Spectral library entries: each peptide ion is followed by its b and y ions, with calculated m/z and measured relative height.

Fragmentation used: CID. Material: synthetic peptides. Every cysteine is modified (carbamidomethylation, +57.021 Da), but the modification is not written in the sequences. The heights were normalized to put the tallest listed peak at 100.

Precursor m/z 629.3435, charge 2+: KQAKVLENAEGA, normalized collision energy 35
556.309/100.0 (b10++)
584.820/24.0 (b11++)
797.488/23.0 (b7+)
555.361/22.0 (b5+)
456.293/18.0 (b4+)
590.242/18.0 (y6+)
1001.526/14.0 (y10+)
565.296/13.0 (y11++)
668.445/13.0 (b6+)
982.568/12.0 (b9+)
1129.585/11.0 (y11+)
461.199/9.0 (y5+)
703.326/7.0 (y7+)
802.394/7.0 (y8+)
276.119/5.0 (y3+)
328.198/5.0 (b3+)
347.156/4.0 (y4+)
491.788/4.0 (b9++)
930.489/4.0 (y9+)
1111.611/4.0 (b10+)
501.267/3.0 (y10++)

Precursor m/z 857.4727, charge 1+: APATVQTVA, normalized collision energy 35
768.425/100.0 (b8+)
669.357/16.0 (b7+)
568.309/15.0 (b6+)
440.250/7.0 (b5+)
786.436/4.0 (y8+)
341.182/2.0 (b4+)
418.230/2.0 (y4+)

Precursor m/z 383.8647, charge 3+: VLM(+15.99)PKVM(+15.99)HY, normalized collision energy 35
469.217/100.0 (y7++)
525.759/74.0 (y8++)
395.699/15.0 (y6++)
213.160/8.0 (b2+)
484.756/5.0 (b8++)
182.081/3.0 (y1+)
347.173/2.0 (y5++)
360.195/2.0 (b3+)
790.392/2.0 (y6+)
457.248/1.0 (b4+)